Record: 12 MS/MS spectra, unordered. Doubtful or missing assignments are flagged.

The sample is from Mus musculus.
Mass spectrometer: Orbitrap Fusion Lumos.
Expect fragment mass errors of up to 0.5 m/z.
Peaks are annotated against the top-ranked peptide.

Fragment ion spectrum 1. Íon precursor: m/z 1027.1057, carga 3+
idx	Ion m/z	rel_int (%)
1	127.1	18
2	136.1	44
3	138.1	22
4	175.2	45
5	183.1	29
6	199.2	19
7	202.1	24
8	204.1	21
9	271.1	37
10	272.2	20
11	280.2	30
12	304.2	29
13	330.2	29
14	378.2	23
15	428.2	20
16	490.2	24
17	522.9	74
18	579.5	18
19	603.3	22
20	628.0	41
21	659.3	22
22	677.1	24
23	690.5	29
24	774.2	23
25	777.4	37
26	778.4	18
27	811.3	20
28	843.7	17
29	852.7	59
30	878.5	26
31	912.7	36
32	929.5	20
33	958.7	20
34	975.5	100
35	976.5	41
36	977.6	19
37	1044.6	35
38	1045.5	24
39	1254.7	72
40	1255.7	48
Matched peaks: none made
First choice: no reliable match
Precursor neutral mass: 3078.295 Da

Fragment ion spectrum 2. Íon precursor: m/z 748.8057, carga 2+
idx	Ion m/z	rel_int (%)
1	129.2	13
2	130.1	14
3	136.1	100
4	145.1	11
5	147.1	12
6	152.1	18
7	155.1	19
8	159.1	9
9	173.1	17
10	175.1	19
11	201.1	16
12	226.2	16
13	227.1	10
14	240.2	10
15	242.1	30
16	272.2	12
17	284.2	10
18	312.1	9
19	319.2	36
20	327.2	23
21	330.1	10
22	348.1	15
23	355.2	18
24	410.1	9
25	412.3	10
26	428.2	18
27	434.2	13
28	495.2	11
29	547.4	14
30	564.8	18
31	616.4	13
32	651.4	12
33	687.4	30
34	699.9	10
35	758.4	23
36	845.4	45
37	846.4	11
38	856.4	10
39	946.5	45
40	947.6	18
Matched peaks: 946.5 [y10-H3PO4], 845.4 [y9-H3PO4], 319.2 [y3], 687.4 [y7-H3PO4], 242.1 [b3-H3PO4], 758.4 [y8-H3PO4], 175.1 [y1], 155.1 [b2-H2O], 947.6 [y10-H3PO4 iso1], 355.2 [b4-H3PO4], 173.1 [b2], 547.4 [y5], 434.2 [y4], 616.4 [y6-H3PO4], 145.1 [a2], 846.4 [y9-H3PO4 iso1], 856.4 [y8], 699.9 [prec-H3PO4²⁺], 312.1 [a3]
First choice: TAS(ph)LTSAAS(ph)IDGSR (confidence 0.85); alternatively T(ph)ASLTSAAS(ph)IDGSR (confidence 0.10)
Precursor neutral mass: 1495.597 Da; Residues whose order the peaks leave open: T1-A2, S3-S6, A7-S9, G12-S13

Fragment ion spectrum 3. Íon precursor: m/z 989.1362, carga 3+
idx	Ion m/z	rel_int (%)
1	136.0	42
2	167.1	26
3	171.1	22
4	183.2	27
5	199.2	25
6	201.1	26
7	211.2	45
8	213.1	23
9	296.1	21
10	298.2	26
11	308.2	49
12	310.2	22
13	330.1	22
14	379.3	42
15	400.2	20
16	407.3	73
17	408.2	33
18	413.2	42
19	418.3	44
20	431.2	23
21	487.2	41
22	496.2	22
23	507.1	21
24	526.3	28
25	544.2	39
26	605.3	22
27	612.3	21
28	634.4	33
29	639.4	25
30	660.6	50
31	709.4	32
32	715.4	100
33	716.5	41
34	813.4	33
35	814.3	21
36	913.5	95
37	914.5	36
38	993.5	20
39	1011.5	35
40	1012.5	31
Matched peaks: 715.4 [y7-H3PO4], 913.5 [y9-H3PO4 or y17-H3PO4²⁺], 407.3 [y7²⁺], 660.6 [y13-H3PO4²⁺], 418.3 [y4], 413.2 [b4-H2O], 487.2 [y5-H3PO4], 716.5 [y7-H3PO4 iso1], 544.2 [b5], 914.5 [y8], 1011.5 [y9], 813.4 [y7], 709.4 [y13²⁺], 526.3 [b5-H2O], 639.4 [b6-H2O], 213.1 [b2-H2O], 431.2 [b4], 814.3 [y7 iso1], 507.1 [y10-H3PO4²⁺], 612.3 [y11²⁺ or y12-H3PO4²⁺], 400.2 [y4-H2O], 993.5 [y9-H2O]
First choice: ETEALLQSIGIS(ph)PEPPLVPTPMS(ph)PSSK (confidence 0.60); alternatively ETEALLQS(ph)IGISPEPPLVPTPMS(ph)PSSK (confidence 0.20)
Precursor neutral mass: 2964.387 Da

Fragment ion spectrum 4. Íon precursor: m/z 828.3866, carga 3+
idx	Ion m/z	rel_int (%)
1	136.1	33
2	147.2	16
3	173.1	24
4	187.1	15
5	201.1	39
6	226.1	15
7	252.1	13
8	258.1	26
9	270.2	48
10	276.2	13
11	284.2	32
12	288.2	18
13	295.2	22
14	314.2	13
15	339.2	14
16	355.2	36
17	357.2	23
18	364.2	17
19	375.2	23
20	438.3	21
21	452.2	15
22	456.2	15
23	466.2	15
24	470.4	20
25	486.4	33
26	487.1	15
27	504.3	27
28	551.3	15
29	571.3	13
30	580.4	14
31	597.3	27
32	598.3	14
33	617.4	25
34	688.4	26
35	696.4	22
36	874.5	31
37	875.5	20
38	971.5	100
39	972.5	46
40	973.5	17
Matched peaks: none made
First choice: no reliable match
Precursor neutral mass: 2482.138 Da

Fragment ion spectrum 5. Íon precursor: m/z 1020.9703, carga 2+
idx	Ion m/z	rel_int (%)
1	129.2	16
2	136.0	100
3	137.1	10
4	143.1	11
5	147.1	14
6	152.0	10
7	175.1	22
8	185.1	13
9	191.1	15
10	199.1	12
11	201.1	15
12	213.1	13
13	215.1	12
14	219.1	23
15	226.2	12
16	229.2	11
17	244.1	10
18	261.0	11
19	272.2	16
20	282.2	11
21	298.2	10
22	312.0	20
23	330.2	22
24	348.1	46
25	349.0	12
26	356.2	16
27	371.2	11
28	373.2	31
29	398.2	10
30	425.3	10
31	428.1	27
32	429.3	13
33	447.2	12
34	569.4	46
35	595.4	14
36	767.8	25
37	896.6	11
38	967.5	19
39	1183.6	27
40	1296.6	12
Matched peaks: 348.1 [b3], 569.4 [y5], 373.2 [y3], 1183.6 [y13-H3PO4], 219.1 [b2], 175.1 [y1], 330.2 [b3-H2O], 967.5 [y11-H3PO4], 356.2 [y3-NH3], 191.1 [a2], 201.1 [b2-H2O], 447.2 [b4], 1296.6 [y14-H3PO4], 896.6 [y10-H3PO4]
First choice: SMEVLSITDAGSGGS(ph)PVPTR (confidence 0.85); alternatively SMEVLSITDAGS(ph)GGSPVPTR (confidence 0.15)
Precursor neutral mass: 2039.926 Da; Residues whose order the peaks leave open: S1-M2, L5-S15, P16-V17, P18-T19

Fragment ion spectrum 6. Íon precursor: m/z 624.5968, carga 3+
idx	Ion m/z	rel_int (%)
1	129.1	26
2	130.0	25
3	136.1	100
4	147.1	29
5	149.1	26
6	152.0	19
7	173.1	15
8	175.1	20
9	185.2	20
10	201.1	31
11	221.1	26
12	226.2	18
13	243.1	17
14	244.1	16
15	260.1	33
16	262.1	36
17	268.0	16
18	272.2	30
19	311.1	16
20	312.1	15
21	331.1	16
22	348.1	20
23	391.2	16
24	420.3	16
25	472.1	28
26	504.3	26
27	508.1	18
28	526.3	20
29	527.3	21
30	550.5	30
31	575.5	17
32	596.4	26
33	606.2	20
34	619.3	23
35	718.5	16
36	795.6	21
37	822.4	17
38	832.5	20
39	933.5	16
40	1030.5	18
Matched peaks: 262.1 [y2], 260.1 [b2], 550.5 [y10-H3PO4²⁺], 147.1 [y1], 129.1 [y1-H2O], 504.3 [y4], 619.3 [y5], 832.5 [y7], 1030.5 [y9], 243.1 [b2-NH3], 331.1 [b3], 718.5 [y6], 391.2 [y3], 933.5 [y8]
First choice: MQAESQS(ph)PTNVDLEDK (confidence 0.85); alternatively MQAES(ph)QSPTNVDLEDK (confidence 0.15)
Precursor neutral mass: 1870.769 Da; Residues whose order the peaks leave open: M1-Q2, E4-S7

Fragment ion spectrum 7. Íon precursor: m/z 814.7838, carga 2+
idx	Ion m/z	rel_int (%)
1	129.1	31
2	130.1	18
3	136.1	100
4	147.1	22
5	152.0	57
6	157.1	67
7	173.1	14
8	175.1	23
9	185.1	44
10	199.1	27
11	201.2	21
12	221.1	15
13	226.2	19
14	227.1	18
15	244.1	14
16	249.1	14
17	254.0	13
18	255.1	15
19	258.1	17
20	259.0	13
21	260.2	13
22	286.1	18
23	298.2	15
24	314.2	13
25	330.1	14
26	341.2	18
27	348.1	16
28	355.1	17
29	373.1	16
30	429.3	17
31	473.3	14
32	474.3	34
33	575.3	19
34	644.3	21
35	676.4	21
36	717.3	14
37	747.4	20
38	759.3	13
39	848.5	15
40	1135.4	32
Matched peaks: none made
First choice: no confident match
Precursor neutral mass: 1627.553 Da

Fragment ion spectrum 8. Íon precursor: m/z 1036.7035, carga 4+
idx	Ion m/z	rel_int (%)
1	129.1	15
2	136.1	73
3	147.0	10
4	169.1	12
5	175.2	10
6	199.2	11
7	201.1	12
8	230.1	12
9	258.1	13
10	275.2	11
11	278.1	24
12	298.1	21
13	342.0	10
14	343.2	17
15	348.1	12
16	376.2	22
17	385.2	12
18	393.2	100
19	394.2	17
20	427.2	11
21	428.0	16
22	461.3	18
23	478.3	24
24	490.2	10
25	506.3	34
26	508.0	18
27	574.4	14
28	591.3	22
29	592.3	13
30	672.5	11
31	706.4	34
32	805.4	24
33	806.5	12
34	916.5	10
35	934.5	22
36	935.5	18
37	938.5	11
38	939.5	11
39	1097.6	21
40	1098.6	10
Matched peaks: none made
First choice: none found
Precursor neutral mass: 4142.785 Da

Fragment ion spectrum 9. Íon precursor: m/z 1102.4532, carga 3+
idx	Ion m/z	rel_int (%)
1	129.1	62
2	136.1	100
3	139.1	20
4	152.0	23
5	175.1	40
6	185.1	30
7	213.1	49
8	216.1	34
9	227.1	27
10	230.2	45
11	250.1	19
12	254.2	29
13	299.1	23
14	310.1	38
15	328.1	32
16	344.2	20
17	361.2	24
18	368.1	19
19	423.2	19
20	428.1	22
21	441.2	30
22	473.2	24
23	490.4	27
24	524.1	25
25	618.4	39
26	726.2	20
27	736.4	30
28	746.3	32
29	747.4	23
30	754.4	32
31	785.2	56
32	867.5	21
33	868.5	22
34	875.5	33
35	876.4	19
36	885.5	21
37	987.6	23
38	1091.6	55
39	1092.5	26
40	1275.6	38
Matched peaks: none made
First choice: unknown
Precursor neutral mass: 3304.338 Da

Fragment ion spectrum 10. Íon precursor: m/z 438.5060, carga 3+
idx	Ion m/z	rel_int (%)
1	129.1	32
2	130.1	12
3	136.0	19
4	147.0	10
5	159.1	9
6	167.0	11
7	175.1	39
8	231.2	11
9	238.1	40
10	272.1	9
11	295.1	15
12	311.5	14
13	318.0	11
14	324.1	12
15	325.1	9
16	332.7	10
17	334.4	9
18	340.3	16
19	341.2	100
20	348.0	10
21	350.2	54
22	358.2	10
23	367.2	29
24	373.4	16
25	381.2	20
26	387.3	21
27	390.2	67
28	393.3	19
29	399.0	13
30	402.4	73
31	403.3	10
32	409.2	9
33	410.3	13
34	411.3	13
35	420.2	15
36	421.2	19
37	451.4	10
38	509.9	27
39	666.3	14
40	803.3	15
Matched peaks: none made
First choice: not identified
Precursor neutral mass: 1312.496 Da

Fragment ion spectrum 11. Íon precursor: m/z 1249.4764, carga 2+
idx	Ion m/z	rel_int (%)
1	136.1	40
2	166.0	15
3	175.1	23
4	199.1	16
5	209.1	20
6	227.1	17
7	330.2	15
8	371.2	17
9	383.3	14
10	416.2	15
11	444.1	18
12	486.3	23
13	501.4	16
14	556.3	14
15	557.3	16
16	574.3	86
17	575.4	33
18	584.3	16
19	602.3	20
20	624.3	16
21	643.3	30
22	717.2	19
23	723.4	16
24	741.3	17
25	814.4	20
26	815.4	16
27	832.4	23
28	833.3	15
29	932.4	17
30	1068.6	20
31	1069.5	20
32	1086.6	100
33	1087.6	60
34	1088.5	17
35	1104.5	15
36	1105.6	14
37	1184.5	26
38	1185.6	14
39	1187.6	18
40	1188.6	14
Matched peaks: none made
First choice: no peptide assigned
Precursor neutral mass: 2496.938 Da

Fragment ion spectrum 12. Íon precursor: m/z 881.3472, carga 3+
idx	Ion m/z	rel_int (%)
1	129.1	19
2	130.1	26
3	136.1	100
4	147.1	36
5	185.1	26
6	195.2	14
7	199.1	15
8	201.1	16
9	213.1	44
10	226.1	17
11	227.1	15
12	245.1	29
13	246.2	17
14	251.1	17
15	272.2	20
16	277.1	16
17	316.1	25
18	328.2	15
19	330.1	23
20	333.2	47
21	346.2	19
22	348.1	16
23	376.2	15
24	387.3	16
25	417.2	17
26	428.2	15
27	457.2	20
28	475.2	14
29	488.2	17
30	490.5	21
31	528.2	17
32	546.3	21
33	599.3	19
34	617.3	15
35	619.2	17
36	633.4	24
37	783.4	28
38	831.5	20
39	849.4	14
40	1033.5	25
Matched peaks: 136.1 [imm(Y)], 333.2 [y3], 213.1 [b2-H2O], 147.1 [y1], 130.1 [y1-NH3], 1033.5 [y10-H3PO4], 633.4 [y6], 546.3 [y5], 457.2 [b4-H2O], 129.1 [y1-H2O], 346.2 [b3], 599.3 [b6-H2O], 246.2 [y2], 328.2 [b3-H2O], 617.3 [b6], 849.4 [y8], 475.2 [b4]
First choice: ETDEAAFEPDYNES(ph)DSESNVSVK (confidence 0.60); alternatively ETDEAAFEPDYNESDS(ph)ESNVSVK (confidence 0.30)
Precursor neutral mass: 2641.020 Da